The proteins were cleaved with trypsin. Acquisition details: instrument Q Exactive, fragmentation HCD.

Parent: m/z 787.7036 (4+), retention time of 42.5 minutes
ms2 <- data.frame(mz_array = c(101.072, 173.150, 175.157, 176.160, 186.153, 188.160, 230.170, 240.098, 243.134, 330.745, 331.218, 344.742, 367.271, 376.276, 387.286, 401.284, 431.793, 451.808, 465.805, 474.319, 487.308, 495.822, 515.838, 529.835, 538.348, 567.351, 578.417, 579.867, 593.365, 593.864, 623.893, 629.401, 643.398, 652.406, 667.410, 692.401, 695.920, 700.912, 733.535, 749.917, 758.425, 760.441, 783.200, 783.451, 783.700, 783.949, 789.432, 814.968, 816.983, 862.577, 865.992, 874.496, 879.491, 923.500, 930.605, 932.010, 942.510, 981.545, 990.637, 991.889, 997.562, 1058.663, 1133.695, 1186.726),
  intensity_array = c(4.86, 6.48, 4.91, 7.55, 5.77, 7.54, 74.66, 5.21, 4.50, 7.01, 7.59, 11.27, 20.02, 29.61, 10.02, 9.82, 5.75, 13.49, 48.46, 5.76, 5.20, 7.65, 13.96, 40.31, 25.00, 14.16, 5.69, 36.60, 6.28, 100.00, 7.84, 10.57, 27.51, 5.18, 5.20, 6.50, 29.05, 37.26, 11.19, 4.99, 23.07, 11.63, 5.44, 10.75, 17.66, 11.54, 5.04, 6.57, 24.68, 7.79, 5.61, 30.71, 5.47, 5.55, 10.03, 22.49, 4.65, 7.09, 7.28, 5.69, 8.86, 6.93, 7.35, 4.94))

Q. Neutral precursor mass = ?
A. Applying (m/z − 1.00728) × 4 yields 3146.785 Da.

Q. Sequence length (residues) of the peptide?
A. Its length is 19 residues.

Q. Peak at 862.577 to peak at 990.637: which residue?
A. A difference of 128.060 is observed; it matches glutamine (Q), residue mass 128.059.

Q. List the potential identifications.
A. [TMT6plex]-TK[TMT6plex]LEQQVDDLEGSLE[Methyl]QEK[TMT6plex]K[TMT6plex] (prob. 90%)

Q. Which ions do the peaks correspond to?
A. 593.864 b6++, 230.170 tag ion, 465.805 b4++, 529.835 b5++, 700.912 b8++, 874.496 y11++, 376.276 y1+, 695.920 y8++, 643.398 b7++, 816.983 y10++, 758.425 b9++, 932.010 y12++, 367.271 y2++, 783.700 precursor-NH3++++ isotope, 567.351 y5++, 760.441 y9++, 783.949 precursor-NH3++++ 2nd isotope, 344.742 b2++, 733.535 y2+, 783.451 precursor-NH3++++, 930.605 b4+, 401.284 b3++, 623.893 y6++, 862.577 y3+, 495.822 y4++, 331.218 b1+, 1133.695 y5+, 990.637 y4+, 981.545 y13++, 1058.663 b5+, 814.968 b10++, 692.401 b8-NH3++, 431.793 y3++, 865.992 y11-NH3++, 923.500 y12-NH3++, 879.491 b11++, 783.200 precursor-H2O++++, 487.308 y4-NH3++, 667.410 y7++, 749.917 b9-NH3++, 1186.726 b6+, 101.072 imm(Q), 942.510 b13-H2O++, 243.134 int LE

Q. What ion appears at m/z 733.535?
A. The ion y2+ accounts for m/z 733.535: the last 2 residues (KK), charge 1+.